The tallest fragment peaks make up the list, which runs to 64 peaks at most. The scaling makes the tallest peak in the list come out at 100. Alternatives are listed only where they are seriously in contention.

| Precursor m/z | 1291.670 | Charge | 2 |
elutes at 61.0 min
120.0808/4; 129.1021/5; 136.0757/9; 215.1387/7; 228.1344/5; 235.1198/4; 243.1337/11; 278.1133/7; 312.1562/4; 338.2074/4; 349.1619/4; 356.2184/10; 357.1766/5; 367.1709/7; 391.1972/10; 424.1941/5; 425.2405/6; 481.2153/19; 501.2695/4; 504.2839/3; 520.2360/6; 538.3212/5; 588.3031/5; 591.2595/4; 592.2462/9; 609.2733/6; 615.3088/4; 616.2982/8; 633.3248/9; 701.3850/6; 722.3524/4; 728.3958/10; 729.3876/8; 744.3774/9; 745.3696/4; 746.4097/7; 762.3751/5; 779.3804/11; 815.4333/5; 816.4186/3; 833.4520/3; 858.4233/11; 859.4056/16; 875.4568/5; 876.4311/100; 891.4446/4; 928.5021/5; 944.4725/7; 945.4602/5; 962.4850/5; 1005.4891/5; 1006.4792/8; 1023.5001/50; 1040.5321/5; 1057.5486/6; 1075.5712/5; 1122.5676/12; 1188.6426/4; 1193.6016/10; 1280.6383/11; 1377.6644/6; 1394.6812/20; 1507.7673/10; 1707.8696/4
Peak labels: 120.0808 F immonium; 136.0757 Y immonium; 215.1387 a2; 228.1344 NL internal; 235.1198 PH internal; 243.1337 b2; 278.1133 YN internal; 338.2074 b3-H2O; 349.1619 y3-H2O; 356.2184 b3; 357.1766 NLE internal; 367.1709 y3; 391.1972 LYN internal; 424.1941 y4; 481.2153 y5; 501.2695 b4-H2O; 504.2839 ILYN internal; 592.2462 y6-NH3; 609.2733 y6; 615.3088 b5-H2O; 616.2982 b5-NH3; 633.3248 b5; 722.3524 y7; 728.3958 b6-H2O; 729.3876 b6-NH3; 746.4097 b6; 779.3804 y8; 858.4233 b7-NH3; 859.4056 y9-NH3; 875.4568 b7; 876.4311 y9; 944.4725 b8-H2O; 945.4602 b8-NH3; 962.4850 b8; 1006.4792 y10-NH3; 1023.5001 y10; 1057.5486 b9-H2O; 1075.5712 b9; 1122.5676 y11; 1188.6426 b10; 1193.6016 y12; 1280.6383 y13; 1377.6644 y14-NH3; 1394.6812 y14; 1507.7673 y15; 1707.8696 y17
ID: EILYNLESLINSAVFPGLQGGPHN (confidence 0.99)
Modified residues: none
Chemical formula: C117H180N30O36
Monoisotopic mass: 2581.3177 Da
Intensity explained: 85%
Protein: Serine hydroxymethyltransferase, cytosolic (SHMT1, P34896)
Location: 283-306
Organism: Homo sapiens
Observed mass: 2581.325 Da

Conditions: The sample derives from Homo sapiens. Method used for fragmentation: HCD.